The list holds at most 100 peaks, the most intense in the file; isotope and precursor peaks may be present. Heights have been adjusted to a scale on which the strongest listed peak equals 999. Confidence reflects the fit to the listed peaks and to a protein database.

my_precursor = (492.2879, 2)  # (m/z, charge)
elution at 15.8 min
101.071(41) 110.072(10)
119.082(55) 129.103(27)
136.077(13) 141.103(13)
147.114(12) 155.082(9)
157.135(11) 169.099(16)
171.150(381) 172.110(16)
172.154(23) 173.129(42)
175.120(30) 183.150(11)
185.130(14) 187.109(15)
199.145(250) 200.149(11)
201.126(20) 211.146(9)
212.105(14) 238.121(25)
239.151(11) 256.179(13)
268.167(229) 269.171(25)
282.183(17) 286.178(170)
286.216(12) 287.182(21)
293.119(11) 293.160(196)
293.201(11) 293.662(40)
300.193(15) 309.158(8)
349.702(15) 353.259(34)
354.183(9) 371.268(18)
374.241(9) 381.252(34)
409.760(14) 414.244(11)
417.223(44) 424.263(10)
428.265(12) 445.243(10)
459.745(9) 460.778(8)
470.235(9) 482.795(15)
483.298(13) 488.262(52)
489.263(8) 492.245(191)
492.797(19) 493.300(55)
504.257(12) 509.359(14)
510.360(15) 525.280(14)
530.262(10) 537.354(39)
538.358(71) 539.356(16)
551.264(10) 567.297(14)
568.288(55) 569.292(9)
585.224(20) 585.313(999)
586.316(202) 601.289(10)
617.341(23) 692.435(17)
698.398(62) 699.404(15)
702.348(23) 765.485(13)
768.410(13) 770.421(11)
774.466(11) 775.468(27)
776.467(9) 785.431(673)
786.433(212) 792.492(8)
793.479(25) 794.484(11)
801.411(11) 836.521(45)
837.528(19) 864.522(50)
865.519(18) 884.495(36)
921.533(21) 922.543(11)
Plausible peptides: {"VVSLPAGQGR": "near certain"}
Modifications: none | Elemental formula: C42H74N14O13 | Precursor error: +5.4 ppm | Intensity explained: 75% | Bond coverage: 7 of 9 | Source protein: endopeptidase La (C3Y92_19745, A0A4P6HT51) | Order not shown by the fragments: G7-G9
Peak labels: 585.313 (y6), 785.431 (y8), 171.150 (a2), 199.145 (b2), 268.167 (b3-H2O), 786.433 (y8 isotope), 586.316 (y6 isotope), 293.160 (y6²⁺), 286.178 (b3), 698.398 (y7), 568.288 (y6-NH3), 488.262 (y5), 417.223 (y4), 173.129 (int. SL-CO), 101.071 (Q immonium), 293.662 (y6²⁺ isotope), 884.495 (y9), 381.252 (b4-H2O), 175.120 (y1), 269.171 (b3-H2O isotope), 172.154 (a2 isotope), 287.182 (b3 isotope), 201.126 (int. SL), 282.183 (int. LPA), 169.099 (int. PA), 300.193 (int. VSL), 349.702 (y7²⁺), 187.109 (int. VS), 699.404 (y7 isotope), 768.410 (y8-NH3), 141.103 (int. PA-CO), 200.149 (b2 isotope), 183.150 (int. LP-CO), 569.292 (y6-NH3 isotope), 211.146 (int. LP), 489.263 (y5 isotope)

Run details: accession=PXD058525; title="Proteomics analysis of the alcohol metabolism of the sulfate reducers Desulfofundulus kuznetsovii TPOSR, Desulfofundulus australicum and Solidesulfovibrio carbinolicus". Sample conditions: material: cells; genotype: wild type; treatment: electron donor: methanol; dose: 20 mM; medium: sulfate basal medium with cobalt and vitamin B12; time: mid-exponential phase. The protease used was trypsin. Spectra from Orbitrap Exploris 480, fragmentation method HCD.